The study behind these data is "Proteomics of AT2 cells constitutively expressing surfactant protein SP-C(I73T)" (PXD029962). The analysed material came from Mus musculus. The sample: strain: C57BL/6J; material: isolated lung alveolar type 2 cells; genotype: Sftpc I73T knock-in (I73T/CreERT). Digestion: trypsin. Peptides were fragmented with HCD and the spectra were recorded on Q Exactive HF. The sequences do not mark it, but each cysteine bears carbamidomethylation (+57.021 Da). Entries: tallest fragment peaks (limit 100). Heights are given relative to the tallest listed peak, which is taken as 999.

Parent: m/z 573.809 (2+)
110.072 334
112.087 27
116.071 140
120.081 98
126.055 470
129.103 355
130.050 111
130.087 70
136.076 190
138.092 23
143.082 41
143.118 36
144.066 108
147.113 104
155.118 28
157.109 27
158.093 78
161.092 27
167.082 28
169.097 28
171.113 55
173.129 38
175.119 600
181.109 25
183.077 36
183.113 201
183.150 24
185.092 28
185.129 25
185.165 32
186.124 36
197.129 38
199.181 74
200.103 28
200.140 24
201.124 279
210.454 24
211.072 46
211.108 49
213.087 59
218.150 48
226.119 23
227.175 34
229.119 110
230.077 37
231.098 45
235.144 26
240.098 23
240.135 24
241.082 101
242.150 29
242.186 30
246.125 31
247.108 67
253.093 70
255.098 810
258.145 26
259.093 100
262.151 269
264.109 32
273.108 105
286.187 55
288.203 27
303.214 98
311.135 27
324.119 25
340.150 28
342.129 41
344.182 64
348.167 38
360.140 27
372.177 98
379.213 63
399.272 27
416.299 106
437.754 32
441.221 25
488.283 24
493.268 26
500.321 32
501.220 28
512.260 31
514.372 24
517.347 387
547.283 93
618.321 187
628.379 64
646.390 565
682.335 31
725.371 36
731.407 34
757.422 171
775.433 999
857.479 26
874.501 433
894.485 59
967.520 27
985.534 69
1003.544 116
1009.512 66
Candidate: [Acetyl]-TEVEETLKR
Probability correct: 90%
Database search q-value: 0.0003
Taxon: Mus musculus
Observed mass: 1145.603 Da
Marked peaks:
mz,ion
175.119,y1
303.214,y2
416.299,y3
517.347,y4
646.390,y5
775.433,y6
874.501,y7
437.754,y7^2+
1003.544,y8
144.066,b1
273.108,b2
372.177,b3
501.220,b4
157.109,y1-H2O
158.093,y1-NH3
286.187,y2-NH3
399.272,y3-NH3
500.321,y4-NH3
628.379,y5-H2O
757.422,y6-H2O
379.213,y6-H2O^2+
857.479,y7-NH3
985.534,y8-H2O
493.268,y8-H2O^2+
255.098,b2-H2O
116.071,a1
344.182,a3
201.124,internal-EV-CO
211.108,internal-EV-H2O
213.087,internal-ET-H2O
229.119,internal-EV
231.098,internal-ET
241.082,internal-EE-H2O
242.186,internal-LK
259.093,internal-EE
342.129,internal-EET-H2O
360.140,internal-EET
112.087,imm. R-NH3